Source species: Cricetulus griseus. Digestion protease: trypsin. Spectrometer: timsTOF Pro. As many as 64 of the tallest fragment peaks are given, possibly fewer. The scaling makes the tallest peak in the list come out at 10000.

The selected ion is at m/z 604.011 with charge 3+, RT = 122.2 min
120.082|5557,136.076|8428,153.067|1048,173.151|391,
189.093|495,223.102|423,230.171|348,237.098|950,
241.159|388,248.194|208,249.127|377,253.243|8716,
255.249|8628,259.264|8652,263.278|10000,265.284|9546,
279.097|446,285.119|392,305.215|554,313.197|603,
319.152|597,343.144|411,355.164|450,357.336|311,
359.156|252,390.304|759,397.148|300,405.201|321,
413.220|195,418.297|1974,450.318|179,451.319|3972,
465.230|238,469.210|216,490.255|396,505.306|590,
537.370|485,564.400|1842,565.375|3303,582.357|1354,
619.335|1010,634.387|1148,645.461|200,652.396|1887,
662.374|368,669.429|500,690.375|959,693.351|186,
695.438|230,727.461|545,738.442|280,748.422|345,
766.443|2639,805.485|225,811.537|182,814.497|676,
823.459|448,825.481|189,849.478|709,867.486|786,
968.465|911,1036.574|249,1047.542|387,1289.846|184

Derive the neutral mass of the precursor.
Taking the proton mass 1.00728 off the m/z and then multiplying by 3 gives 1809.011 Da.

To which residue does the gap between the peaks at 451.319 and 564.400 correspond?
Gap: 113.081 | Match: leucine or isoleucine (L/I) | Residue mass: 113.084

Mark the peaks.
y1	451.319
y2	564.400
y3	727.461
y4	814.497
b1	418.297
b3	652.396
b4	766.443
b5	867.486
b3-18	634.387
b4-18	748.422
b5-18	849.478
a1	390.304
a2	537.370
a4	738.442
F immonium	120.082
Y immonium	136.076
cleaved tag	305.215

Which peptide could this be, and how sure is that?
[TMTpro]-IFSNTESYLK[TMTpro]
Est. probability: 99%
Alternative assignments: none

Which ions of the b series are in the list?
b1, b3, b4 and b5.

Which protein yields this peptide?
Nuclear cap-binding protein subunit 1 (Ncbp1, A0A8C2MCE4), residues 196 to 205 (shared; other genes: 2).

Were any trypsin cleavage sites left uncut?
Count: 0.

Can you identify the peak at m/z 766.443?
The peak at m/z 766.443 is assigned to b4, which represents the first 4 residues (IFSN), charge 1+.